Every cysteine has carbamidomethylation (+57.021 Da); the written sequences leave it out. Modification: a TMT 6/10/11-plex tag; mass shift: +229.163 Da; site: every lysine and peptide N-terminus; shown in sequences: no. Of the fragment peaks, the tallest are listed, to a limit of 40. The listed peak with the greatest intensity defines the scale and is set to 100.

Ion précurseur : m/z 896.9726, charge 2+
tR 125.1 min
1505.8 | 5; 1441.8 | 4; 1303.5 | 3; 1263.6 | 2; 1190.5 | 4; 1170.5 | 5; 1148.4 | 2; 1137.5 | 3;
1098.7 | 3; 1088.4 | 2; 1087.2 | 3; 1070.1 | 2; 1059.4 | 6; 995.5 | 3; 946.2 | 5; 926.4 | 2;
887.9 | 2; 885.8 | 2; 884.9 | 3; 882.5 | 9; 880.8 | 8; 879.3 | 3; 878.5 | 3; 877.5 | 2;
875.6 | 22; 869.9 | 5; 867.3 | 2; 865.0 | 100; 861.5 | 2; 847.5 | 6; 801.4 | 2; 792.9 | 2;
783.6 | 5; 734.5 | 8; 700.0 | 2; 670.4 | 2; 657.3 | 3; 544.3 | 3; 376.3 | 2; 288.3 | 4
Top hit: M[+15.9949]IIMLPDETTDLR - moderate
Neutral mass: 1791.931 Da
Ion assignments: 847.5 (b5) | 946.2 (y8) | 1170.5 (b8-H2O) | 1505.8 (b11) | 1190.5 (y10) | 288.3 (y2) | 1303.5 (y11) | 926.4 (b6-H2O) | 887.9 (precursor-H2O++)

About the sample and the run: Organism: Homo sapiens. Sample details: run type: fraction series; material: hiPSC-derived pancreatic endocrine cells and adult pancreatic islets (mixed in TMT pool); extract: basic pH reversed-phase peptide fraction. The digest was prepared with trypsin. Precursors were fragmented using CID; instrument: Orbitrap Fusion. Fragment masses are of low resolution, good to about 0.5 m/z.